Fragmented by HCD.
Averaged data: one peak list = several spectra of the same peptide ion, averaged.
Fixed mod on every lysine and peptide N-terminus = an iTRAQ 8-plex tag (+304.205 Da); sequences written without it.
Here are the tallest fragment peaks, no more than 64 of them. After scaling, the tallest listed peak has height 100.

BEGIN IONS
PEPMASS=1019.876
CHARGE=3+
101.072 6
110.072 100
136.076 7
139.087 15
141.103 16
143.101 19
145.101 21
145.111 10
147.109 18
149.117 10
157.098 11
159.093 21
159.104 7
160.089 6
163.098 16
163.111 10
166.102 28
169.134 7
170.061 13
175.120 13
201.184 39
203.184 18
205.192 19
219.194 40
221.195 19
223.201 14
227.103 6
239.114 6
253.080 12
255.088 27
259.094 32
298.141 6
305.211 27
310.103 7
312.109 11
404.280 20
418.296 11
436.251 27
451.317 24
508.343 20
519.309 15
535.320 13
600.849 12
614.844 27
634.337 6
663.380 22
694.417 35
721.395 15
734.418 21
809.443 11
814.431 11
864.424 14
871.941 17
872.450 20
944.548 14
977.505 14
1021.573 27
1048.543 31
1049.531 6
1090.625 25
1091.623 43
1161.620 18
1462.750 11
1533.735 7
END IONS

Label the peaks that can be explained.
- y_1, 451.317
- y_2, 508.343
- y_3, 694.417
- y_4, 809.443
- y_7, 1090.625
- b_1, 404.280
- b_2, 519.309
- b_3, 634.337
- b_5, 864.424
- b_6, 977.505
- b_7, 1048.543
- b_8, 1161.620
- b_10, 1462.750
- H immonium, 110.072
- W immonium, 159.093
- tag ion, 305.211
- b_7 isotope, 1049.531

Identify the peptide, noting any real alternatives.
1) VDDETLALWDAPVHTPALN(+0.98)WGK (confidence 99%)

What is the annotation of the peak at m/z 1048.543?
m/z 1048.543 is b_7: the first 7 residues (VDDETLA), charge 1+.